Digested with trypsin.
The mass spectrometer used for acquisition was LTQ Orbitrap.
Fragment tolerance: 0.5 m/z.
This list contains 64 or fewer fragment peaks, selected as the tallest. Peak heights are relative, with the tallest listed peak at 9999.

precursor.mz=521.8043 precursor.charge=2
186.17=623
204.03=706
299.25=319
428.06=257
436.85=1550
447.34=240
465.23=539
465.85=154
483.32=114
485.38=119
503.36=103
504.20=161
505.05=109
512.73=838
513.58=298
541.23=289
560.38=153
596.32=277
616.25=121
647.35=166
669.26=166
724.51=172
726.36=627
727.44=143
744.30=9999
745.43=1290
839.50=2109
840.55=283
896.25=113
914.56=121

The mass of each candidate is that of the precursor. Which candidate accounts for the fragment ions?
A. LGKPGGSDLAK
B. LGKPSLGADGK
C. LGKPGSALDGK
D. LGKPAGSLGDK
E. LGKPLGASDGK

Result: B, LGKPSLGADGK. The counts of b and y ions that match are 6 for A, 13 for B, 10 for C, 7 for D and 9 for E.

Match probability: 99%
Peak annotations:
mz,ion
186.17,y2-H2O
204.03,y2
299.25,b3
436.85,y9²⁺
447.34,y5
483.32,b5
512.73,precursor-H2O²⁺
596.32,b6
724.51,b8
726.36,y8-H2O
744.30,y8
745.43,y8+i
839.50,b9
840.55,b9+i